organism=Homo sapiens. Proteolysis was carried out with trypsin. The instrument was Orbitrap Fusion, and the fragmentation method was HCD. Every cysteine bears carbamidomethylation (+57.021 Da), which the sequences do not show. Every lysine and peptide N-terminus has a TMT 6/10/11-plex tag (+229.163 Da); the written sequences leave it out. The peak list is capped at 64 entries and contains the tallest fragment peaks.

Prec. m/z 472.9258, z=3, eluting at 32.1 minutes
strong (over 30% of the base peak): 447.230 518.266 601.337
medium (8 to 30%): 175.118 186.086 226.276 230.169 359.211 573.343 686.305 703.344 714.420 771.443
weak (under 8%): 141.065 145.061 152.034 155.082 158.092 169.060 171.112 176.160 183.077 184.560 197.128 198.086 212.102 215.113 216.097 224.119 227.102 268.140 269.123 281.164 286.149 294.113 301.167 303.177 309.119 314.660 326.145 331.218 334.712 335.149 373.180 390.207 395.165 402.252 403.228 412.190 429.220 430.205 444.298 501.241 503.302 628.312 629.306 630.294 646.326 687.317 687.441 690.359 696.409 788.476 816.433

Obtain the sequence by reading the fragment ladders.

Precursor: m/z 472.9258; charge: 3+; neutral mass: 1415.756 Da.

The y ladder begins at 19.018 (water plus a proton) and is read from the C-terminus:
y1 175.118: +156.100 = R
y2 303.177: +128.059 = Q
y3 390.207: +87.030 = S
y4 447.230: +57.023 = G
y5 518.266: +71.036 = A
y6 646.326: +128.060 = Q
y7 703.344: +57.018 = G
y8 816.433: +113.089 = L/I
Subtracting the last y ion from MH+: 600.33 = an unassigned stretch

b ladder as read from the N-terminus, with a proton (1.007) as the base:
b1 359.211: +358.204 = E with the terminal +229.16
b3 601.337: +242.126 = a gap (could be E + L/I, in either order)
b4 714.420: +113.083 = L/I
b5 771.443: +57.023 = G

Combined: E[242.126]LGQAGSQR. These steps give only the mass of each gap. Leu and Ile weigh the same, so both are written L.

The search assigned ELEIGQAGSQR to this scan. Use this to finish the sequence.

242.126 Da is LE, whose residues add up to 242.127.
Its calculated mass is 1415.757 Da, and the precursor gives 1415.756.

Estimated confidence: 0.99
Matched peaks: 175.118 is y_1, 303.177 is y_2, 390.207 is y_3, 447.230 is y_4, 224.119 is y_4++, 518.266 is y_5, 646.326 is y_6, 703.344 is y_7, 816.433 is y_8, 359.211 is b_1, 601.337 is b_3, 714.420 is b_4, 771.443 is b_5, 158.092 is y_1-NH3, 286.149 is y_2-NH3, 373.180 is y_3-NH3, 429.220 is y_4-H2O, 430.205 is y_4-NH3, 215.113 is y_4-H2O++, 501.241 is y_5-NH3, 628.312 is y_6-H2O, 314.660 is y_6-H2O++, 696.409 is b_4-H2O, 331.218 is a_1, 444.298 is a_2, 573.343 is a_3, 145.061 is internal GS, 171.112 is internal IG, 186.086 is internal GQ, 198.086 is internal SQ-H2O, 216.097 is internal SQ, 230.169 is cleaved tag